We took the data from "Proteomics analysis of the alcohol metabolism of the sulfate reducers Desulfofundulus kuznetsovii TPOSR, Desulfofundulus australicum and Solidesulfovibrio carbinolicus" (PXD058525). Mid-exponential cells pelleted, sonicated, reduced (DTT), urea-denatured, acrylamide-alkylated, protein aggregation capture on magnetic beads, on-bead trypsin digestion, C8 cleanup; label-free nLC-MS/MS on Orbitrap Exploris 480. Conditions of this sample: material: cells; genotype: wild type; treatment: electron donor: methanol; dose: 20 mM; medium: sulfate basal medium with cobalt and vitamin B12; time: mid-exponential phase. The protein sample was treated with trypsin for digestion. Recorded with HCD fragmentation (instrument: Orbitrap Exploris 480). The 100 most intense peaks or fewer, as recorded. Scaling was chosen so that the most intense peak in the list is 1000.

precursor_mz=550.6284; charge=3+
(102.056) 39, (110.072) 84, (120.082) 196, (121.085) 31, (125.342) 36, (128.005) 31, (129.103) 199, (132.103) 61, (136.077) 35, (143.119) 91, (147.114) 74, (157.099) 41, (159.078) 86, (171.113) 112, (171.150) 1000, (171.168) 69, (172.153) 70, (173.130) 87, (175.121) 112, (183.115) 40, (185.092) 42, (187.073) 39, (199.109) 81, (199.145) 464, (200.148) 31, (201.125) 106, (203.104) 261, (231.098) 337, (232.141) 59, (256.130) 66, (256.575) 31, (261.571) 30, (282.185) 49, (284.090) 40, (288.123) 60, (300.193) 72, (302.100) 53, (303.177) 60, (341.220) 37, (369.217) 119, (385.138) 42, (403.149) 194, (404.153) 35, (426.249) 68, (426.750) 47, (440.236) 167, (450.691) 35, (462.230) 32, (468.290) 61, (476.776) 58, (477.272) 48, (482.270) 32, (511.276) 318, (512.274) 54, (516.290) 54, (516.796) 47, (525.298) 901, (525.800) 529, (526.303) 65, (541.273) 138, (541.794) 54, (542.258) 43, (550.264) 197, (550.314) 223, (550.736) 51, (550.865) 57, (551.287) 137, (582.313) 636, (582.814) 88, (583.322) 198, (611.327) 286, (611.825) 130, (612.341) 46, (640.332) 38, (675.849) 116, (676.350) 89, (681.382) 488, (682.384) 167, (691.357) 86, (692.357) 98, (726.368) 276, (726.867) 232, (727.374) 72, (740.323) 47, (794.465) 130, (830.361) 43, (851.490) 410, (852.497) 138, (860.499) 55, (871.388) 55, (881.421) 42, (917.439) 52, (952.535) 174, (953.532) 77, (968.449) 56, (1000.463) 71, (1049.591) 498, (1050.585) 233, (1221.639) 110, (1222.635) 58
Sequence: VVTEGDPTGLVAAHAGR (prob. 0.99)
Modifications: none
Elemental formula: C70H116N22O24
Intensity explained: 77%
Bond coverage: 14 of 16
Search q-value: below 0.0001
Source protein: ABC transporter (C3Y92_01235, A0A4P6HGR3)
Location: 218-234
Ions assigned: 175.121 -> y1; 232.141 -> y2; 303.177 -> y3; 440.236 -> y4; 511.276 -> y5; 582.313 -> y6; 681.382 -> y7; 794.465 -> y8; 851.490 -> y9; 426.249 -> y9^2+; 952.535 -> y10; 476.776 -> y10^2+; 1049.591 -> y11; 525.298 -> y11^2+; 1221.639 -> y13; 611.327 -> y13^2+; 675.849 -> y14^2+; 726.368 -> y15^2+; 199.145 -> b2; 300.193 -> b3; 516.290 -> y11-18^2+; 282.185 -> b3-18; 171.150 -> a2; 143.119 -> GL-28 internal; 159.078 -> TG internal; 171.113 -> GL internal; 173.130 -> VT-28 internal; 183.115 -> VT-18 internal; 187.073 -> EG internal; 199.109 -> PT internal; 201.125 -> VT internal; 203.104 -> TE-28 internal; 231.098 -> TE internal; 256.130 -> PTG internal; 284.090 -> EGD-18 internal; 302.100 -> EGD internal; 341.220 -> GLVA internal; 369.217 -> PTGL internal; 403.149 -> TEGD internal; 102.056 -> immonium E; 110.072 -> immonium H; 172.153 -> a2 isotope; 200.148 -> b2 isotope; 404.153 -> TEGD internal isotope; 426.750 -> y9^2+ isotope; 512.274 -> y5 isotope; 516.796 -> y11-18^2+ isotope; 525.800 -> y11^2+ isotope; 526.303 -> y11^2+ 2nd isotope; 583.322 -> y6 isotope; 611.825 -> y13^2+ isotope; 676.350 -> y14^2+ isotope; 682.384 -> y7 isotope; 726.867 -> y15^2+ isotope; 727.374 -> y15^2+ 2nd isotope; 852.497 -> y9 isotope; 953.532 -> y10 isotope; 1222.635 -> y13 isotope